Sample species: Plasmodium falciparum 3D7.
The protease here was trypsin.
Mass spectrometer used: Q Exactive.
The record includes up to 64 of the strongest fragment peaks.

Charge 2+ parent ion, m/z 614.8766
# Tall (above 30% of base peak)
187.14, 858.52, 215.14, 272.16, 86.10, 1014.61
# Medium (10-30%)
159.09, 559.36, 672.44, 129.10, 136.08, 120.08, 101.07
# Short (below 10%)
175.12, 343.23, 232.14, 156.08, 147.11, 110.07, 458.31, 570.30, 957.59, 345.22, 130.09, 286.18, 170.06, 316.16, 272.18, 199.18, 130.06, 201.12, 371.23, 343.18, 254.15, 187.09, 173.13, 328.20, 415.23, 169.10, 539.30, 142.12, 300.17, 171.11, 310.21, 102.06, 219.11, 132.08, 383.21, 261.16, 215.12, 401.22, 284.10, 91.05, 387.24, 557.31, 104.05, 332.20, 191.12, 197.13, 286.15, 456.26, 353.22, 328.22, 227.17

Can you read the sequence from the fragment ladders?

The uncharged mass of the precursor at m/z 614.8766 (2+) is 1227.739 Da.

y series from the C-terminal end, starting value H2O + H+ (19.018):
y1 175.12: +156.10 = R
y2 232.14: +57.02 = G
y3 345.22: +113.08 = L/I
y4 458.31: +113.09 = L/I
y5 559.36: +101.05 = T
y6 672.44: +113.08 = L/I
y7 858.52: +186.08 = W
y8 957.59: +99.07 = V
y9 1014.61: +57.02 = G
Subtracting the last y ion from MH+: 214.14 = a gap that may be L/I + T (this step gives no order)

Reading from the N-terminal end, the b series starts at a proton (1.007):
b2 215.14: +214.13 = a gap that may be L/I + T (this step gives no order)
b3 272.16: +57.02 = G
b4 371.23: +99.07 = V
b5 557.31: +186.08 = W

What the steps support is (214.13 Da)GVWLTLLGR; they leave the rest open. L = Leu or Ile.

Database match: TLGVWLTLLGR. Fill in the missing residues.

214.13: TL, 214.132 by calculation
Total: 1227.734 Da calculated, 1227.739 Da from the precursor.

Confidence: high
Marked peaks: 187.14: a2 | 858.52: y7 | 215.14: b2 | 272.16: b3 | 86.10: imm. L/I | 1014.61: y9 | 159.09: imm. W | 559.36: y5 | 672.44: y6 | 175.12: y1 | 343.23: a4 | 232.14: y2 | 458.31: y4 | 957.59: y8 | 345.22: y3 | 272.18: internal WL-CO | 199.18: internal LL-CO | 371.23: b4 | 343.18: internal GVW | 254.15: b3-H2O | 328.20: y3-NH3 | 539.30: b5-H2O | 300.17: internal WL | 171.11: internal LG | 310.21: internal LTL-H2O | 383.21: internal WLT-H2O | 215.12: y2-NH3 | 401.22: internal WLT | 557.31: b5 | 197.13: b2-H2O | 286.15: internal VW | 456.26: internal LGVW | 353.22: b4-H2O | 328.22: internal LTL | 227.17: internal LL